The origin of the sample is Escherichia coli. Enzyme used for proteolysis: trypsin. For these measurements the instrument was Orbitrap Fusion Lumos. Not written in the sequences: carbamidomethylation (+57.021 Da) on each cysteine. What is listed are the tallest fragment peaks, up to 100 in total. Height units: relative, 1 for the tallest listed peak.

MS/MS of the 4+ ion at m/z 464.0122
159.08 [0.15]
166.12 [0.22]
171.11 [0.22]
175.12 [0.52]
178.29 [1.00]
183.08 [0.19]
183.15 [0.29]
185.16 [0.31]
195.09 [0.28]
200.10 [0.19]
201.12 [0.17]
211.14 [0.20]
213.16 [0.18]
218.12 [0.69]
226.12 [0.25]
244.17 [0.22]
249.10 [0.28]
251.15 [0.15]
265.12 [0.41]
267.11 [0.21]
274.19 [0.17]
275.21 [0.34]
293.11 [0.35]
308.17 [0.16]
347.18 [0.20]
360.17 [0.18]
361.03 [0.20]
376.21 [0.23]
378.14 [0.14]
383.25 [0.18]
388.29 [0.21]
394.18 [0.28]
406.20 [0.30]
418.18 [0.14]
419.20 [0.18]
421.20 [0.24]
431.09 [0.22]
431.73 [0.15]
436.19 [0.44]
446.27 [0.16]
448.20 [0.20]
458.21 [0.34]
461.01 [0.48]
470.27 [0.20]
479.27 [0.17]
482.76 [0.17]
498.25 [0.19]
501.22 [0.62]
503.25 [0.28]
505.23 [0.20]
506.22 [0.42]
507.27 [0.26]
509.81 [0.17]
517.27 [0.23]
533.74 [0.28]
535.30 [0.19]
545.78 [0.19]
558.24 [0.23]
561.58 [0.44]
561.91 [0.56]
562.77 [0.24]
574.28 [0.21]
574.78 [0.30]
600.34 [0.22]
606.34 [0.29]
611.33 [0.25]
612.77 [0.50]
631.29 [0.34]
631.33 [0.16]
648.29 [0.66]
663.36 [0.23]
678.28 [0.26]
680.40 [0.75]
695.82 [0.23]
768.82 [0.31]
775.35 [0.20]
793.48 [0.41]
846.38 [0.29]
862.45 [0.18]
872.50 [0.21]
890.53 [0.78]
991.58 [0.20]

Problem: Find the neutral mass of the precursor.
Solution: Result 1852.020 Da; calc: (m/z − 1.00728) × 4.

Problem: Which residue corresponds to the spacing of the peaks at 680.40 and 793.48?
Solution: The gap is 113.08, which matches leucine or isoleucine (L/I), residue mass 113.08.

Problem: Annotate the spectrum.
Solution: y2 +KK 275.21 | y3 +I 388.29 | y5 +YE 680.40 | y6 +L 793.48 | y7 +P 890.53 | y8 +T 991.58 | b2 +AQ 200.10 | b4 +GH 394.18 | b5 +I 507.27 | b6 +V 606.34 | b9 +AGQ 862.45 | b9(2+) 431.73 | b2-17 183.08 | a5 479.27

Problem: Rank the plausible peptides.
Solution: AQGHIVAGQTPLYEIKK
Assignment confidence: 0.99
Could also be: none in contention

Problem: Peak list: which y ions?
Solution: y2, y3, y5, y6, y7 and y8.